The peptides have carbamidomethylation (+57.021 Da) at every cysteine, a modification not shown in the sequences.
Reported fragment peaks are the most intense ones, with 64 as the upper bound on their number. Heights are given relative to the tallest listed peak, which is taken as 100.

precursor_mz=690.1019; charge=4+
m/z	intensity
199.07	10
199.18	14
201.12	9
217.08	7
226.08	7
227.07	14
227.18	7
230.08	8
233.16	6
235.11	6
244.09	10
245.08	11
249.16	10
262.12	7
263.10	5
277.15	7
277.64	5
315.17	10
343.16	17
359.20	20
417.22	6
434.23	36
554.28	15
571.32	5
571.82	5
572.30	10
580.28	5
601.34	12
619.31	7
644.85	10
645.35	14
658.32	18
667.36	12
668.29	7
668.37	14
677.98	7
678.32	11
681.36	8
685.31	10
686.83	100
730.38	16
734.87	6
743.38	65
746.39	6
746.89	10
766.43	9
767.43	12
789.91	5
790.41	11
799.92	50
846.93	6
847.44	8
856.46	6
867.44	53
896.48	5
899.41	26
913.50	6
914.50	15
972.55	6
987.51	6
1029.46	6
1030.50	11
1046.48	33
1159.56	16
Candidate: not identified

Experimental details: Species sampled: Homo sapiens. Conditions of this sample: material: purified recombinant MRN complex with ATM and DNA; strain: Expi293F (expression host); treatment: BS3 crosslinking with 80 bp dsDNA, ATP and ATM; extract: in-gel trypsin digest. Enzyme used for proteolysis: trypsin. Instrument = Orbitrap Exploris 480. These are deconvoluted peaks, so an ion of higher charge, the precursor included, can appear at its 1+ m/z.